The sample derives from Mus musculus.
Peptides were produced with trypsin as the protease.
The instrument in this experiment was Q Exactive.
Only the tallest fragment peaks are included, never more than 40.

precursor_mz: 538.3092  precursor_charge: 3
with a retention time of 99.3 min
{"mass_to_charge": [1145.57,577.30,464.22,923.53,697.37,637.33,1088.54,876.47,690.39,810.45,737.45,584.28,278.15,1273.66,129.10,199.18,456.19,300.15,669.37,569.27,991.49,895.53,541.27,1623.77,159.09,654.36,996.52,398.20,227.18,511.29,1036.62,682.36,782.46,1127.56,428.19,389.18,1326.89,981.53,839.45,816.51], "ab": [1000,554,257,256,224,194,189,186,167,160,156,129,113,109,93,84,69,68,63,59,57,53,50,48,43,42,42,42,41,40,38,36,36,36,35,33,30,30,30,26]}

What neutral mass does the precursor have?
1611.906 Da, which is the difference m/z − 1.00728 multiplied by 3.

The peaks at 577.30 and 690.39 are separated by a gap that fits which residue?
The step is 113.09; leucine or isoleucine (L/I) has residue mass 113.08 and matches it.

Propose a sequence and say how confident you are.
ILLKGPDWILGEMK
Confidence in the match: firm, 99%
Alternatives: nothing close

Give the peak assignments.
278.15 y2 | 464.22 y4 | 577.30 y5 | 690.39 y6 | 876.47 y7 | 991.49 y8 | 1088.54 y9 | 1145.57 y10 | 1273.66 y11 | 637.33 y11(2+) | 227.18 b2 | 737.45 b7 | 923.53 b8 | 1036.62 b9 | 129.10 y1-18 | 389.18 y3-18 | 1127.56 y10-18 | 199.18 a2 | 300.15 internal LGE | 398.20 internal KGPD | 456.19 internal GPDW | 682.36 internal PDWILG | 159.09 immonium W

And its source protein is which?
NADH dehydrogenase [ubiquinone] flavoprotein 1, mitochondrial (Ndufv1, Q91YT0), residues 68 to 81.

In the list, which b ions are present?
b2, b7, b8 and b9.

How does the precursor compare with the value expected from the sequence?
0.0 ppm, based on a calculated m/z of 538.3092.